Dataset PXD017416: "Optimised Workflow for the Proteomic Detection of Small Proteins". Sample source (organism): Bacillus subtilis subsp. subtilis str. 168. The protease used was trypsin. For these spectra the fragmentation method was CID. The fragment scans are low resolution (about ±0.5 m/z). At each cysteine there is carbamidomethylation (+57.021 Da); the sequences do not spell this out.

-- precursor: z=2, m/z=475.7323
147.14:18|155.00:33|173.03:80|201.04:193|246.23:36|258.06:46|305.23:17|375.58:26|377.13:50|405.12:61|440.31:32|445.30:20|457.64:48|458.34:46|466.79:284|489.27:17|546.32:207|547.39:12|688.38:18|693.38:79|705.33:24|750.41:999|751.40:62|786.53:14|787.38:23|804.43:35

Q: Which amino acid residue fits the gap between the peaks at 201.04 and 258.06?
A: With a residue mass of 57.02, glycine (G) matches the gap of 57.02.

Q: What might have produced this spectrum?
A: AEGFGNEVK [almost certain]

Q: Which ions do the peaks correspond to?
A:
| m/z | ion |
|---|---|
| 147.14 | y1 |
| 246.23 | y2 |
| 489.27 | y4 |
| 546.32 | y5 |
| 693.38 | y6 |
| 750.41 | y7 |
| 440.31 | y8++ |
| 201.04 | b2 |
| 258.06 | b3 |
| 405.12 | b4 |
| 705.33 | b7 |
| 804.43 | b8 |
| 688.38 | b7-NH3 |
| 787.38 | b8-NH3 |
| 173.03 | a2 |
| 377.13 | a4 |
| 466.79 | precursor-H2O++ |
| 547.39 | y5 isotope |
| 751.40 | y7 isotope |

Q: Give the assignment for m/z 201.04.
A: The m/z 201.04 peak is b2, meaning the first 2 residues (AE), charge 1+.